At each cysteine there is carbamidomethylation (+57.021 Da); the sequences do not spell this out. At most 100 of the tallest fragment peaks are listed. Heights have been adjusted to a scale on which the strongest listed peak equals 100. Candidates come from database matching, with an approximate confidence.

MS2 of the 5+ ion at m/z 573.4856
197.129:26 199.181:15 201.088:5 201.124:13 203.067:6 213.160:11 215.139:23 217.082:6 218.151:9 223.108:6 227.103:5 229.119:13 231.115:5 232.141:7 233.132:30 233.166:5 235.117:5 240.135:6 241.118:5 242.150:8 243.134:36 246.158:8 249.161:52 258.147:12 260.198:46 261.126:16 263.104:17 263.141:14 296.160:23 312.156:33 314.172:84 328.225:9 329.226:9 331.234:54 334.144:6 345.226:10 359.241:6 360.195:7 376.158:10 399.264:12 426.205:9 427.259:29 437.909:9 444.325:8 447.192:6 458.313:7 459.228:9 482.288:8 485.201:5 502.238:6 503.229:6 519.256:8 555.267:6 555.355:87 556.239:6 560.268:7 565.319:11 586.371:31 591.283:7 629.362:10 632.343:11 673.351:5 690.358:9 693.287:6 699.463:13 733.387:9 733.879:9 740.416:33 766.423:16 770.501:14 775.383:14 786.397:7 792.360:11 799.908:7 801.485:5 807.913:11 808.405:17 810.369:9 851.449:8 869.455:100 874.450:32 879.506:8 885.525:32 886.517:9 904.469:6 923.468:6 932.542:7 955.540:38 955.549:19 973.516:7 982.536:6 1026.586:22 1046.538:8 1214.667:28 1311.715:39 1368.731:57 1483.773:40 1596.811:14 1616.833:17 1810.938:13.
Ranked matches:
1. VGEFSAVFDTPVMN[Deamidated]GPPTHLHFHVAR: very strong, 98%
PTMs: deamidation on N14
Theoretical neutral mass: 2862.3912 Da
Error: +0.2 ppm
Matched intensity: 21%
Source protein: DNA-binding protein (SRIMR7_01325, A0ABY3YS66)
Protein positions: 58-83
Observed mass: 2862.392 Da
Order taken from the database: V1-A6, F8-T10, P11-V12, P17-H19, A25-R26
Interpreted peaks: 246.158 -> y2 +AR, 345.226 -> y3 +V, 482.288 -> y4 +H, 629.362 -> y5 +F, 766.423 -> y6 +H, 879.506 -> y7 +L, 1214.667 -> y10 +PTH, 1311.715 -> y11 +P, 437.909 -> y11+++, 1368.731 -> y12 +G, 1483.773 -> y13 +N[Deamidated], 807.913 -> y14++ +M, 1810.938 -> y16 +PV, 591.283 -> b6, 690.358 -> b7 +V, 233.132 -> y4-NH3++, 733.387 -> y13-H2O++, 733.879 -> y13-NH3++, 1596.811 -> y14-H2O, 502.238 -> b5-H2O, 258.147 -> a3, 334.144 -> int GEF

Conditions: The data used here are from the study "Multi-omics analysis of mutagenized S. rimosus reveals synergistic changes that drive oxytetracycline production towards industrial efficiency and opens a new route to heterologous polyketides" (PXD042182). The sample is from Streptomyces rimosus subsp. rimosus. Conditions of this sample: material: cells. Digestion: trypsin. Run on Q Exactive HF. Fragments with a clear isotope pattern were recalculated as singly charged ions.